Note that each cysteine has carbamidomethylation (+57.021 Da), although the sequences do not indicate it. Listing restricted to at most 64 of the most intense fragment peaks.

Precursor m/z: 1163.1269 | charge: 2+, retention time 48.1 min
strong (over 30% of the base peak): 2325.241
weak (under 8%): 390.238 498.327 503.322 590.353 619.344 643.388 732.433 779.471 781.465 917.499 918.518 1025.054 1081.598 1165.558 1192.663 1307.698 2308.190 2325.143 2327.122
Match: YLIISAANATN[Deamidated]GNELYIKDLK
Certainty: 0.90
Modifications: deamidation on N11
Calculated mass: 2324.2264 Da
Matched intensity: 87%
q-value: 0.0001
Peak identities: precursor (2325.241); b4 (503.322); b6-H2O (643.388); b7 (732.433); y10 (1192.663); b5 (590.353); y11 (1307.698); y20++ (1081.598); y6 (779.471); b3 (390.238); b9 (917.499); y19++ (1025.054)

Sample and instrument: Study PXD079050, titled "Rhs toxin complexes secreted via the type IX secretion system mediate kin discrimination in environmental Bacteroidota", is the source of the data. The biological source of the sample is Chryseobacterium nematophagum. The sample: material: culture supernatant (secreted proteins); time: overnight culture; extract: TCA precipitation. enzyme=trypsin. Instrument | timsTOF HT.